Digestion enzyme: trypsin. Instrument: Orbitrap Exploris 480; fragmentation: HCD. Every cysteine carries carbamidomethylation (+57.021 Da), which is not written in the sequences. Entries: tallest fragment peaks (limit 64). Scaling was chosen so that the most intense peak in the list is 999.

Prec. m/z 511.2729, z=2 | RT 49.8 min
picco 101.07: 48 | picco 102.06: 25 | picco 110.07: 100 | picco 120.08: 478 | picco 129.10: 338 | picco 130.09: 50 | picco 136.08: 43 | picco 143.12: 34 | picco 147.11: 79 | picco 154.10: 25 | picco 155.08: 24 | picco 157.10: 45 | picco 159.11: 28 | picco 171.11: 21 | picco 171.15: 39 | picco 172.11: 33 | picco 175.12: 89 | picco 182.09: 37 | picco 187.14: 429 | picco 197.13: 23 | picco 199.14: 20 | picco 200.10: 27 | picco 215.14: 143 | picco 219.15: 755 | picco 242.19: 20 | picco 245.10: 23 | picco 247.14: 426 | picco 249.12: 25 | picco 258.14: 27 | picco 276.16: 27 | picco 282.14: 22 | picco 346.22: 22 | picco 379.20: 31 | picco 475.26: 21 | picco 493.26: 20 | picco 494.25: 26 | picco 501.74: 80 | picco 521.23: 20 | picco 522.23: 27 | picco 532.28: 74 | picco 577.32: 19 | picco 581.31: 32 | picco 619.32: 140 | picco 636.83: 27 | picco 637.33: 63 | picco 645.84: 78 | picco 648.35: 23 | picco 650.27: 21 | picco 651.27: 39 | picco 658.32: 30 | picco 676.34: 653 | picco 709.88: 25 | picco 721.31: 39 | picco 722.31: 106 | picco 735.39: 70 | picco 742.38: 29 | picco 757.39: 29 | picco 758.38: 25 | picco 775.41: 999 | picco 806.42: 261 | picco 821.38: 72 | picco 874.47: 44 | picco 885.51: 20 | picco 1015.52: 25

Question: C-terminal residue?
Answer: The residue is arginine (R).

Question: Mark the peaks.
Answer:
175.12  y1
475.26  y4
532.28  y5
619.32  y6
676.34  y7
775.41  y8
874.47  y9
247.14  b2
658.32  y7-18
757.39  y8-18
758.38  y8-17
379.20  y8-18^2
219.15  a2
129.10  int(VG-28)
157.10  int(VG)
171.15  int(VV-28)
199.14  int(VV)
120.08  imm(F)

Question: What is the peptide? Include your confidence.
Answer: FVVGSGSNVR (0.99)

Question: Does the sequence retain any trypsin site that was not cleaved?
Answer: None present.